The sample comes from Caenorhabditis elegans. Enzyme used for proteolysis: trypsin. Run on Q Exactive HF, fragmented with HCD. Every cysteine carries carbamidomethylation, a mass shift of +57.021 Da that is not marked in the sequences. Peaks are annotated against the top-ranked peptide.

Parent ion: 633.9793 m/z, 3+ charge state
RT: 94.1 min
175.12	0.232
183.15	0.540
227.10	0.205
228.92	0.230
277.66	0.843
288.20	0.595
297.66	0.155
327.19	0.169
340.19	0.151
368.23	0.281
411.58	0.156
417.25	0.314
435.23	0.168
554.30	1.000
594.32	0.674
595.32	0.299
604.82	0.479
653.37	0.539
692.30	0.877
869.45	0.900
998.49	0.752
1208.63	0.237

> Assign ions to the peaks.
175.12 → y1
288.20 → y2
417.25 → y3
554.30 → y4
277.66 → y4^2
653.37 → y5
327.19 → y5^2
869.45 → y7
435.23 → y7^2
998.49 → y8
1208.63 → y10
604.82 → y10^2
692.30 → b6
368.23 → b4-98
594.32 → b6-98
297.66 → b6-98^2
227.10 → int(PE)
340.19 → int(EPI)

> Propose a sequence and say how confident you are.
KGLS[Phospho]PEPIESEVHEIR
Reliability: 0.99

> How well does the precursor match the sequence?
m/z calculated: 633.9786. Resulting error: +1.1 ppm.